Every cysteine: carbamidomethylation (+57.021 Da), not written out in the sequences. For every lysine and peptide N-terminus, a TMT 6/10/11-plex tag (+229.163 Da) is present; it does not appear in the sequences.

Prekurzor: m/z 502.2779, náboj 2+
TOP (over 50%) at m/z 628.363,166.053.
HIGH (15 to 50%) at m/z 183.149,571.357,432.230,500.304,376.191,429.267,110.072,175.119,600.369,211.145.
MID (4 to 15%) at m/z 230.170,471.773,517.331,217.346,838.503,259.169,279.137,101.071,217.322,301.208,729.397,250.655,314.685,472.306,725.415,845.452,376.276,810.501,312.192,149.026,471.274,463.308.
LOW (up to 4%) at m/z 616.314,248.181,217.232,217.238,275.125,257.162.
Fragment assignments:
| m/z | ion |
|---|---|
| 166.053 | y1 |
| 279.137 | y2 |
| 376.191 | y3 |
| 301.208 | b1 |
| 429.267 | b2 |
| 500.304 | b3 |
| 628.363 | b4 |
| 725.415 | b5 |
| 838.503 | b6 |
| 312.192 | y3-CH4SO |
| 472.306 | a3 |
| 600.369 | a4 |
| 810.501 | a6 |
| 183.149 | internal PI-CO |
| 211.145 | internal PI |
| 101.071 | imm. Q |
| 230.170 | tag ion |
Shortlist:
- AQAQPIM[+15.9949] [0.99]
Modifications: oxidation on M7
Chemical formula: C40[13C]4H75N10[15N]O13S
Monoisotopic mass: 1002.5371 Da
Error: +4.1 ppm
Matched intensity: 64%
Observed mass: 1002.541 Da
Residues the ladder does not order: none

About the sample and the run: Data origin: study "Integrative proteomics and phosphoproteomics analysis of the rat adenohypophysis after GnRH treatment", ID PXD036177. The sample is from Rattus norvegicus. Sample details: material: adenohypophysis; multiplexed conditions: negative control and GnRH (gonadorelin) treated. The digesting enzyme was trypsin. Mass spectrometer Q Exactive HF, fragmentation HCD.